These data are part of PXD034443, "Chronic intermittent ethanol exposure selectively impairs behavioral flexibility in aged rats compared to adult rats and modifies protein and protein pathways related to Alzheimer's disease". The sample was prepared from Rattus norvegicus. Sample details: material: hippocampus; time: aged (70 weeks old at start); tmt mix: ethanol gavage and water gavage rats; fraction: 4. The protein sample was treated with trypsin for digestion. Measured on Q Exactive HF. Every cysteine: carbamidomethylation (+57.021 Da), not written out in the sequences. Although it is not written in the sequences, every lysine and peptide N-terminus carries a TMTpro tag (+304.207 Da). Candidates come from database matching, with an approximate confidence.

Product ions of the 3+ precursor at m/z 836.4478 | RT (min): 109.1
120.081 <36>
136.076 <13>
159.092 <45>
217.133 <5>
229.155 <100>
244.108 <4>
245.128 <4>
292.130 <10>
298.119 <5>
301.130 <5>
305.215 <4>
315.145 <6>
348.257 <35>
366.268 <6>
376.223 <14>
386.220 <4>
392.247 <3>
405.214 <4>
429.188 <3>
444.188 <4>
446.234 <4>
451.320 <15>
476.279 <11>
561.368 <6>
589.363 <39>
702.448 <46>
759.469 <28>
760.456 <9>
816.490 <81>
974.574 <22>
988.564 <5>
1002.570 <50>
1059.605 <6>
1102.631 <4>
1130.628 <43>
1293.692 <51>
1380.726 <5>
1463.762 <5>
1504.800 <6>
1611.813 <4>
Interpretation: GNLLGGWQYSTFSGFLVFPL (99%)
Chemical formula: C116[13C]7H176N24[15N]2O30
Calculated mass: 2506.3221 Da
Precursor mass error: -0.2 ppm
Cleavages seen: 11 of 19
Protein: Similar to cerebellin 4 (Cbln4, A6KKW1)
Protein's organism: Rattus norvegicus
Order not fixed by the main ion series: G1-N2, T11-V17, P19-L20
Peak identities: 229.155 is y2; 376.223 is y3; 476.279 is b2; 589.363 is b3; 702.448 is b4; 759.469 is b5; 816.490 is b6; 1002.570 is b7; 1130.628 is b8; 1293.692 is b9; 1380.726 is b10; 1463.762 is b11-H2O; 1611.813 is b12-NH3; 561.368 is a3; 974.574 is a7; 1102.631 is a8; 217.133 is int. FP-CO; 244.108 is int. GW; 245.128 is int. FP; 292.130 is int. QY; 301.130 is int. GGW; 315.145 is int. WQ; 405.214 is int. SGFL; 429.188 is int. GGWQ; 120.081 is immonium F; 136.076 is immonium Y; 159.092 is immonium W; 305.215 is whole tag